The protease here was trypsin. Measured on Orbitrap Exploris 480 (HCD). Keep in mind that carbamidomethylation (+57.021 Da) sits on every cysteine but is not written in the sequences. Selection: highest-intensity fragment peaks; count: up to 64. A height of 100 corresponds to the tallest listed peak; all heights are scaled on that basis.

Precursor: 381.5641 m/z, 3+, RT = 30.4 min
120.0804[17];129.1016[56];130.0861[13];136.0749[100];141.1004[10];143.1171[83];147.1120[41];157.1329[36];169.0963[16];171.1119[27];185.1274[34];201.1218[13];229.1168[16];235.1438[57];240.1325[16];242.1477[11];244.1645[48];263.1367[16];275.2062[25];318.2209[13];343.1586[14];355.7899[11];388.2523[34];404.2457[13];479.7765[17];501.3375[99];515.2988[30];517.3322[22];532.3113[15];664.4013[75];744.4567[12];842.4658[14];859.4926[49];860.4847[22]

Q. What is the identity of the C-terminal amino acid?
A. It is lysine (K).

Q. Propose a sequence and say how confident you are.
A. IAVDNLIEKK
Confidence: almost certain
Also possible: none close

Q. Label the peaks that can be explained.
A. 129.1016 [y1-H2O], 130.0861 [y1-NH3], 147.1120 [y1], 157.1329 [a2], 185.1274 [b2], 275.2062 [y2], 343.1586 [internal-DNL], 404.2457 [y3], 479.7765 [y8 2+], 515.2988 [y9 2+], 517.3322 [y4], 744.4567 [y6], 842.4658 [y7-NH3], 859.4926 [y7]

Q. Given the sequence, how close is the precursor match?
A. Calc. m/z 381.5642, error -0.2 ppm.

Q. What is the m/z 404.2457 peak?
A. That's y3 at m/z 404.2457, in other words the last 3 residues (EKK), charge 1+.

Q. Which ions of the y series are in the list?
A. y1, y2, y3, y4, y6, y7, y8 and y9.

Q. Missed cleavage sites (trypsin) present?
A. missed=1; after K9.